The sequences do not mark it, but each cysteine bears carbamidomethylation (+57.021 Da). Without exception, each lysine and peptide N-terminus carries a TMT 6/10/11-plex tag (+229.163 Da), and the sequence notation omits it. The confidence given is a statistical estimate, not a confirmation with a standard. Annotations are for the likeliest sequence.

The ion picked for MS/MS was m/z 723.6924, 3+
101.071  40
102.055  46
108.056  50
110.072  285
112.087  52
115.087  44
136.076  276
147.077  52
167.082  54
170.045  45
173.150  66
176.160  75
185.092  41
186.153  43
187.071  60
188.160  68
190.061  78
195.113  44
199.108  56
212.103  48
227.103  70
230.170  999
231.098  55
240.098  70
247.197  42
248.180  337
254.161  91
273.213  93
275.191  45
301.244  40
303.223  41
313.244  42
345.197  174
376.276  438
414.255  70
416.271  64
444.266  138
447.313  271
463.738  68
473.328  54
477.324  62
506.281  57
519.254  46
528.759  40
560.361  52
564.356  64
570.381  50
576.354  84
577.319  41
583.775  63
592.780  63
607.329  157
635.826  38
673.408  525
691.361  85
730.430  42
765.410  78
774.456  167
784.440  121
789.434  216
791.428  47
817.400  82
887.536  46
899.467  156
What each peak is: y1 (376.276); y2 (447.313); y3 (576.354); y4 (673.408); y5 (774.456); y6 (887.536); b2 (506.281); b3 (577.319); b4 (691.361); b6-H3PO4 (817.400); b9-H3PO4++ (592.780); E immonium (102.055); H immonium (110.072); intact tag (230.170)
Suggested sequence: FEANGS[Phospho]HTEITPEAK, more likely than not / FEANGSHT[Phospho]EITPEAK, less likely
Localization is not certain.
Source protein: Ankyrin-3 (ANK3, Q12955)
Protein's organism: Homo sapiens
Neutral mass: 2168.055 Da

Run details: Sample source (organism): Homo sapiens. Conditions of this sample: strain: MCF-7; material: cells; mixed conditions: estrogen; estrogen plus rapamycin. Spectrometer: Q Exactive.